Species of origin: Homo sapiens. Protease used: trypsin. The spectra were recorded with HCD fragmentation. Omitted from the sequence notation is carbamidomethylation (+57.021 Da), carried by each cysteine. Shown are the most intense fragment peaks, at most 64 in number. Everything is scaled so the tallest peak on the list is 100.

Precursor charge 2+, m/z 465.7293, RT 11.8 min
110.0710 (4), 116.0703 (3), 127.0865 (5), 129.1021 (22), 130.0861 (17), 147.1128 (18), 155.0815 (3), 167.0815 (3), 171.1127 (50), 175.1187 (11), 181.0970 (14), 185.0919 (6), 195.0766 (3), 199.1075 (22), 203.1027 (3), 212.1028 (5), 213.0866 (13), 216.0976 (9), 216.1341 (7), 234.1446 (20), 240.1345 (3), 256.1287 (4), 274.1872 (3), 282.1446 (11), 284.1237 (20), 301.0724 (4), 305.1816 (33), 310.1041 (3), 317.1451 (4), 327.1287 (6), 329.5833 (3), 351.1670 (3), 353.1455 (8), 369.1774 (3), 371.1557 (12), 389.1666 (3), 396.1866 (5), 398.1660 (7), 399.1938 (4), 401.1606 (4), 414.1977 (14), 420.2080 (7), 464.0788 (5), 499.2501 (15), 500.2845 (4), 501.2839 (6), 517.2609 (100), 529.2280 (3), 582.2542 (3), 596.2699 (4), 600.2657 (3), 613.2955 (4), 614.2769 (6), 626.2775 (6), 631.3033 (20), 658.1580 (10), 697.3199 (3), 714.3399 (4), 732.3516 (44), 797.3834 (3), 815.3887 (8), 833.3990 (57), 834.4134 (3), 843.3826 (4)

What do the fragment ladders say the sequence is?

The precursor ion (m/z 465.7293, charge 2+) has a neutral mass of 929.444 Da.

Stepping through the y ions from the C-terminus, beginning from water plus a proton (19.018):
y1 147.1128: +128.0950 = K
y2 234.1446: +87.0318 = S
y3 305.1816: +71.0370 = A
y4 420.2080: +115.0264 = possibly D
y5 517.2609: +97.0529 = P
y6 631.3033: +114.0424 = N
y7 732.3516: +101.0483 = T
y8 833.3990: +101.0474 = T
Between the last y ion and the whole peptide (MH+): 97.05 = P

b ions in order from the N-terminus, measured from a proton (1.007):
b2 199.1075: +198.1002 = perhaps P + T (order unknown)
b4 414.1977: +215.0902 = perhaps N + T, or Q + S (order unknown)
b6 626.2775: +212.0798 = perhaps D + P (order unknown)
b7 697.3199: +71.0424 = A
What remains between the final b ion and the whole peptide (MH+, less water)? 215.12 = perhaps K + S (order unknown)

Combined: PTTNP[115.0264]ASK. These steps give only the mass of each gap.

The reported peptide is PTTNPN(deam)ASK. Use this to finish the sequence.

The gap of 115.0264 is N(deam), calculated 115.027.
Its calculated mass is 929.445 Da, and the precursor gives 929.444.

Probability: 0.99
Interpreted peaks:
mz,ion
129.1021,y1-H2O
130.0861,y1-NH3
147.1128,y1
171.1127,a2
181.0970,b2-H2O
185.0919,int PN(deam)-CO
199.1075,b2
203.1027,int TT
212.1028,int NP
213.0866,int PN(deam)
216.0976,int TN
216.1341,y2-H2O
234.1446,y2
282.1446,b3-H2O
284.1237,int PN(deam)A
305.1816,y3
317.1451,int TTN
327.1287,int NPN(deam)
371.1557,int PN(deam)AS
396.1866,b4-H2O
398.1660,int NPN(deam)A
414.1977,b4
420.2080,y4
499.2501,y5-H2O
517.2609,y5
613.2955,y6-H2O
614.2769,y6-NH3
626.2775,b6
631.3033,y6
697.3199,b7
714.3399,y7-H2O
732.3516,y7
815.3887,y8-H2O
833.3990,y8